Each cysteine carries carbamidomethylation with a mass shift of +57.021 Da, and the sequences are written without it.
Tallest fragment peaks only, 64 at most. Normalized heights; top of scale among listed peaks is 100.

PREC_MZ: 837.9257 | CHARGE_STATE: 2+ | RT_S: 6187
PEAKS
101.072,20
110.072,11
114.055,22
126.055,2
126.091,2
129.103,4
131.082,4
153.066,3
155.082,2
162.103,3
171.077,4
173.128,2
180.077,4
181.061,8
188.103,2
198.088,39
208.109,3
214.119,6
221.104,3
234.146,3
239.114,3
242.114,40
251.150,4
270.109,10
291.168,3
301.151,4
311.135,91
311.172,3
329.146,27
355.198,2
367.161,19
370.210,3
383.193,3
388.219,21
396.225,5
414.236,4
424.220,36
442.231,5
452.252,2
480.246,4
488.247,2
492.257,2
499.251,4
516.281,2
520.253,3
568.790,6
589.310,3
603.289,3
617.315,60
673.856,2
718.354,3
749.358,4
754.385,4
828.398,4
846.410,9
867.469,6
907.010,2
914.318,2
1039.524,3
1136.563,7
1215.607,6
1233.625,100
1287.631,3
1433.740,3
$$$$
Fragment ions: y2 +SK 234.146; y3 +G 291.168; y4 +P 388.219; y5 +Q 516.281; y7 +HT 754.385; y8 +I 867.469; y10 +GD 1039.524; y11 +P 1136.563; y11^2+ 568.790; y12 +P 1233.625; y13^2+ +I 673.856; y14 +S 1433.740; b1 +(+42.01)-A 114.055; b2 +Q 242.114; b3 +S 329.146; b4 +I 442.231; b12 1287.631; y1-H2O 129.103; y4-H2O 370.210; y5-NH3 499.251; y12-H2O 1215.607; b3-H2O 311.135; b4-H2O 424.220; a2 214.119; a3 301.151; a4 414.236; PG internal 155.082; HT-H2O internal 221.104; HT internal 239.114; IH internal 251.150; PGD internal 270.109; PPGD internal 367.161; PGDI internal 383.193; PPGDI internal 480.246; PGDIH internal 520.253; imm. Q 101.072; imm. H 110.072
Top candidate: (+42.01)-AQSIPPGDIHTQPGSK, 0.98
PTMs: acetylation on the N-terminus | Precursor mass error: -0.3 ppm | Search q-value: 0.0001 | Taxon: Brugia malayi | Measured neutral mass: 1673.837 Da | Stretches of unproven order: G7-D8, H10-T11, S15-K16

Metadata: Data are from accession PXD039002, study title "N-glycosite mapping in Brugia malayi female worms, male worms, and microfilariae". The sample is from Brugia malayi. Sample conditions: material: whole worms; time: adult male; treatment: PNGase F deglycosylation in 18O water; extract: total tryptic peptides (no enrichment). Enzymatic digestion was performed using trypsin. MS/MS acquired on Q Exactive.